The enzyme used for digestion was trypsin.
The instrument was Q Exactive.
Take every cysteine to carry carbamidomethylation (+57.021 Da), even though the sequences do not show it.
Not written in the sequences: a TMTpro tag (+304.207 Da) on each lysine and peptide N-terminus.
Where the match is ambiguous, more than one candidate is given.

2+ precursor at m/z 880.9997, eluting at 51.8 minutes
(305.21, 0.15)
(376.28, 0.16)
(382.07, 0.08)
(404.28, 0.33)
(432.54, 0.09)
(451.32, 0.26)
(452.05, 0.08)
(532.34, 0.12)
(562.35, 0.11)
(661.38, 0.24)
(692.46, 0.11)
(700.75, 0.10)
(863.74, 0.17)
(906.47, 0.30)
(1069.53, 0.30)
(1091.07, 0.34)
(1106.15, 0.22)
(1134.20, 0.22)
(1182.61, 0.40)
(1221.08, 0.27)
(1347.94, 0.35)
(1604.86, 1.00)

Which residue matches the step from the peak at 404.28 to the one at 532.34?
gap=128.06; residue=glutamine (Q); residue mass=128.06

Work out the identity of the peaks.
451.32 -> y1 +K, 692.46 -> y3 +IQ, 404.28 -> b1 +V, 532.34 -> b2 +Q, 661.38 -> b3 +E, 906.47 -> b5 +MN, 1069.53 -> b6 +Y, 1182.61 -> b7 +I, 562.35 -> y2-NH3, 376.28 -> a1, 305.21 -> whole tag

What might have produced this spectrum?
1. VQEMNYIQK (confident)

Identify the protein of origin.
Long-chain-fatty-acid--CoA ligase 4 (ACSL4, O60488), residues 389 to 397.

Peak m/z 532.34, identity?
m/z 532.34: b2, the first 2 residues (VQ), charge 1+.

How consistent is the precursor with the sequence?
Theoretical m/z = 880.9967, thus error = +3.4 ppm.